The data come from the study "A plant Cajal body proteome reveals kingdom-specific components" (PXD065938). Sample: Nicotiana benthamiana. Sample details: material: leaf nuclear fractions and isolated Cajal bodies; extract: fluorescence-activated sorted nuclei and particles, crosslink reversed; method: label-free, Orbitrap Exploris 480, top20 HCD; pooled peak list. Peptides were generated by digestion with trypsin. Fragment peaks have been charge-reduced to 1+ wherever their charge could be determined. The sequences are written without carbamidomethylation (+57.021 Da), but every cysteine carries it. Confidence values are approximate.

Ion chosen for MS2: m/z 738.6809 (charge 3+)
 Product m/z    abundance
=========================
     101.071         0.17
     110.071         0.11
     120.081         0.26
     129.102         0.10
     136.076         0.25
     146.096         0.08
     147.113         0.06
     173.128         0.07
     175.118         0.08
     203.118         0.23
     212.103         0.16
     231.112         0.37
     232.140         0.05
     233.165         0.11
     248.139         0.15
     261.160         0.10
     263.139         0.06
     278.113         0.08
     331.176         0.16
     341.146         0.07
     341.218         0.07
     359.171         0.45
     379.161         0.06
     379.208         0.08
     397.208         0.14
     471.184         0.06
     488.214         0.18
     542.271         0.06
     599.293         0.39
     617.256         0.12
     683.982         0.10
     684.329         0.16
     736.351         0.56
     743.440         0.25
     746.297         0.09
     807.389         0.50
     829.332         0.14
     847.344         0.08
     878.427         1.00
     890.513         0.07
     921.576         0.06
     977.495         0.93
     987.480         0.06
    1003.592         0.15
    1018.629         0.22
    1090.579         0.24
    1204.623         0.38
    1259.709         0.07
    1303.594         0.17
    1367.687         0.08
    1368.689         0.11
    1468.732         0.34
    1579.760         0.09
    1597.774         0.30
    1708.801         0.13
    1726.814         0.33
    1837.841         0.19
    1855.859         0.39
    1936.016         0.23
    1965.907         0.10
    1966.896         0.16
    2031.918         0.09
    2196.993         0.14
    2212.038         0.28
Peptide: (+26)-FGQEEETYNIVAAHGYFGR
Probability correct: 90%
Not ruled out: nothing close
Mods: an acetaldehyde adduct on the N-terminus | Precursor mass error: +1.4 ppm | Bond coverage: 17 of 18 | Neutral mass: 2213.021 Da | Residues whose order the peaks leave open: F1-G2
Annotated peaks: y1 at 175.118, y2 at 232.140, y3 at 379.208, y4 at 542.271, y5 at 599.293, y6 at 736.351, y7 at 807.389, y8 at 878.427, y9 at 977.495, y10 at 1090.579, y11 at 1204.623, y12 at 1367.687, y13 at 1468.732, y14 at 1597.774, y15 at 1726.814, y16 at 1855.859, b2 at 231.112, b3 at 359.171, b4 at 488.214, b5 at 617.256, b6 at 746.297, b7 at 847.344, y14-H2O at 1579.760, y15-H2O at 1708.801, y16-H2O at 1837.841, y17-H2O at 1965.907, y17-NH3 at 1966.896, b4-NH3 at 471.184, b7-H2O at 829.332, a1 at 146.096, a2 at 203.118, a3 at 331.176, int(YN) at 278.113, int(TYN) at 379.161, imm Q at 101.071, imm H at 110.071, imm F at 120.081, imm Y at 136.076, y12 isotope at 1368.689